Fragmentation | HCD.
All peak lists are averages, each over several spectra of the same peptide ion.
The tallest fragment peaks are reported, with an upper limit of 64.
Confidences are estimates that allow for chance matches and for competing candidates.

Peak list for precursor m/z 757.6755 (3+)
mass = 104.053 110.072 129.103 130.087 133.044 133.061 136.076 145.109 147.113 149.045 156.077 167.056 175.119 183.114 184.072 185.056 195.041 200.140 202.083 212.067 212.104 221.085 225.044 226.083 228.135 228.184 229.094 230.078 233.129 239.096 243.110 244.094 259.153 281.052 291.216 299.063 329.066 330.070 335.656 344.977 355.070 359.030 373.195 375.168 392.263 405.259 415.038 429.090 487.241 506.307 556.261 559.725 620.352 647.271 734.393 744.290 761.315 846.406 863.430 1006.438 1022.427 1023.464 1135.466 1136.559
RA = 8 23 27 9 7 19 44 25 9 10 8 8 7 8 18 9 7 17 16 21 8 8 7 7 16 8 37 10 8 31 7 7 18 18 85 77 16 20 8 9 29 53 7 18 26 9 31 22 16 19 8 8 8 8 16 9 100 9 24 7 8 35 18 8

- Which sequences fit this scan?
  - [iTRAQ4plex]-NNNC[Carbamidomethyl]NPYNIC[Carbamidomethyl]ENNNTK[iTRAQ4plex]: 99%

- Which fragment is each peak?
  imm C(cam) at 133.044, imm Y at 136.076, intact tag at 145.109, b1+ at 259.153, y1+ at 291.216, b2+ at 373.195, internal NPY at 375.168, y2+ at 392.263, b3+ at 487.241, y3+ at 506.307, y4+ at 620.352, b4+ at 647.271, y5+ at 734.393, b5-NH3+ at 744.290, b5+ at 761.315, y6-NH3+ at 846.406, y6+ at 863.430, y7-NH3+ at 1006.438, y7+ at 1023.464, b8+ at 1135.466, y8+ at 1136.559

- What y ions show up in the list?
  y1, y2, y3, y4, y5, y6, y7 and y8.